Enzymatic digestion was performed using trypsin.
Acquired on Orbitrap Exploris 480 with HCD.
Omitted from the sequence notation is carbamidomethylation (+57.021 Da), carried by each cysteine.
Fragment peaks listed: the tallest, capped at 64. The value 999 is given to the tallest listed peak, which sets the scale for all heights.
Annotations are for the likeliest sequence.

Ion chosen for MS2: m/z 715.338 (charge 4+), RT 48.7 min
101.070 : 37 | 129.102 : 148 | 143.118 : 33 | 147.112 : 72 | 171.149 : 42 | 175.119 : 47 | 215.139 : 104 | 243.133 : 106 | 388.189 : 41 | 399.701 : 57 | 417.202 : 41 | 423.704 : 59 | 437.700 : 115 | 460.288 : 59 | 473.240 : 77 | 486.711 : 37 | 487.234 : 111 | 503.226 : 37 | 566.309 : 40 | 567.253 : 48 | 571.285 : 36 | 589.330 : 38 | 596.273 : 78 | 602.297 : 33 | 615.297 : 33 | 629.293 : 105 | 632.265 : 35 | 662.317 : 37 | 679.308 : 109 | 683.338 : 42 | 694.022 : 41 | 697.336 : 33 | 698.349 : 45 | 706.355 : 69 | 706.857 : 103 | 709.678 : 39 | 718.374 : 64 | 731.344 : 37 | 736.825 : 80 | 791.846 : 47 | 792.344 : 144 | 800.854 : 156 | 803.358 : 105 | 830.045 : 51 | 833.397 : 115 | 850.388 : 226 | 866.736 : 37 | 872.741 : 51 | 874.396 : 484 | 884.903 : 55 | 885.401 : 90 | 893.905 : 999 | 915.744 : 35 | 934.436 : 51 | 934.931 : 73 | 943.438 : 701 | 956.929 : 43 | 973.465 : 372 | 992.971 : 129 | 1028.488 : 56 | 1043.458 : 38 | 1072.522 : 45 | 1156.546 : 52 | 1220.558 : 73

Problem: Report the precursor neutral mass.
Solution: Computed: 2857.323 Da. Method: (m/z − 1.00728) × 4.

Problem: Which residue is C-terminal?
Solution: K = lysine.

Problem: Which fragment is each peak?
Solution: y1 +K (147.112); y4 +GQK (460.288); y5 +E (589.330); y6 +E (718.374); y7 +D (833.397); y7++ (417.202); y11 (1220.558); y12++ +H (679.308); y13++ +D (736.825); y14++ +Q (800.854); y15++ +V (850.388); y16++ +S (893.905); y16+++ (596.273); y17++ +V (943.438); y17+++ (629.293); y18++ +V (992.971); y18+++ (662.317); y19++ +A (1028.488); y24+++ (872.741); y25+++ +E (915.744); b2 +LE (243.133); b5 +EKD (615.297); b7 +GM (803.358); b8 +A (874.396); b8++ (437.700); b9 +V (973.465); b9++ (487.234); b10 +V (1072.522); b18++ (956.929); y1-H2O (129.102); y14-H2O++ (791.846); y14-NH3++ (792.344); y16-H2O++ (884.903); y16-NH3++ (885.401); y17-H2O++ (934.436); y17-NH3++ (934.931); b11-H2O++ (571.285); a2 (215.139); imm Q (101.070)

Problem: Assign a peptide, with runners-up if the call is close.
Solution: LEEKDGMAVVSVQDHGCGIDEEGQKK 99%

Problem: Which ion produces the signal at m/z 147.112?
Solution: The ion observed at m/z 147.112 is y1. It represents the last residue (K), charge 1+.

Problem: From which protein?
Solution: histidine kinase (pleD, A0A6N2U9I6, Bacteroides intestinalis), residues 293 to 318 (shared; other genes: 1).